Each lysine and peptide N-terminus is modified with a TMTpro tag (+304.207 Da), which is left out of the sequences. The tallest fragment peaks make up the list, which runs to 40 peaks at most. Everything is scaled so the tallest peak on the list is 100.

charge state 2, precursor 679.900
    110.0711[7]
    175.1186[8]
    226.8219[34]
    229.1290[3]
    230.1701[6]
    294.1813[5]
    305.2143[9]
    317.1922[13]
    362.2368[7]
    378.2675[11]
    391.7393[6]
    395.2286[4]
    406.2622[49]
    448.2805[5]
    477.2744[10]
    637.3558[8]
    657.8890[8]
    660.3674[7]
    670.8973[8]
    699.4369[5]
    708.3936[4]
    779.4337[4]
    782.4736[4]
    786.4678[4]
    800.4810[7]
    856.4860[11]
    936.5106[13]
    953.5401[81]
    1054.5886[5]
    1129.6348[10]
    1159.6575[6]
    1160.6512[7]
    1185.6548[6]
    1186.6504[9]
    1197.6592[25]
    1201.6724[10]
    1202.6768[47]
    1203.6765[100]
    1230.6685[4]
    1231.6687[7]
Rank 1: TPPVTLEAAR
Certainty: firm
Modifications: only the fixed ones
Formula: C54[13C]7H104N14[15N]2O18
Bond coverage: 6 of 9
Measured neutral mass: 1357.785 Da
Residues the ladder does not order: P3-V4, L6-E7
Assigned peaks: [(953.5401, "y9"), (406.2622, "b1"), (317.1922, "y3"), (936.5106, "y9-17"), (378.2675, "a1"), (856.4860, "y8"), (477.2744, "y9^2+"), (305.2143, "tag ion"), (637.3558, "int(PPVTLE)"), (175.1186, "y1"), (670.8973, "prec-18^2+"), (800.4810, "b5"), (660.3674, "y6"), (699.4369, "b4"), (294.1813, "int(PPV)"), (782.4736, "b5-18"), (395.2286, "int(PPVT)"), (229.1290, "y2-17")]

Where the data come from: Digestion of the proteins employed trypsin. MS/MS acquired on Orbitrap Fusion Lumos.